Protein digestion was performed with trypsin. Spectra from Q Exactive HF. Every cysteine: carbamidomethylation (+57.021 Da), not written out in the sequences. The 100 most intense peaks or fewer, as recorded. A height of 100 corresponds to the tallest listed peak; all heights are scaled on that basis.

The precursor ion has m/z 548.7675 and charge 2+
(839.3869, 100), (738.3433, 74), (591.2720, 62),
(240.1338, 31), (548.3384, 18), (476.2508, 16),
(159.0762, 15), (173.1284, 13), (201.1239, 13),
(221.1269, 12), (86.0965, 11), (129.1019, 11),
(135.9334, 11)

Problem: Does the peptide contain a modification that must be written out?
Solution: No modifications to list.

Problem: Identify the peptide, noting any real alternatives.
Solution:
#1 ASVTFDEATR	99%

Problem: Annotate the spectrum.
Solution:
839.3869 → y(7)
738.3433 → y(6)
591.2720 → y(5)
240.1338 → b(3)-H2O
476.2508 → y(4)
159.0762 → b(2)
173.1284 → int. VT-CO
201.1239 → int. VT

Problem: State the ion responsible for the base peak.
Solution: The peak at m/z 839.3869 is the ion y(7), which here means the last 7 residues (TFDEATR), charge 1+.

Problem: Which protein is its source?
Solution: Sn-glycerol-3-phosphate ABC transporter ATP-binding protein UgpC (ugpC, A0ACD4B422, Microbacterium maritypicum), residues 2 to 11; it is shared, with other genes numbering 1.

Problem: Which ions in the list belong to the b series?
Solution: b2.

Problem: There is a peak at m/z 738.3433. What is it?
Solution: At m/z 738.3433 the ion is y(6), which denotes the last 6 residues (FDEATR), charge 1+.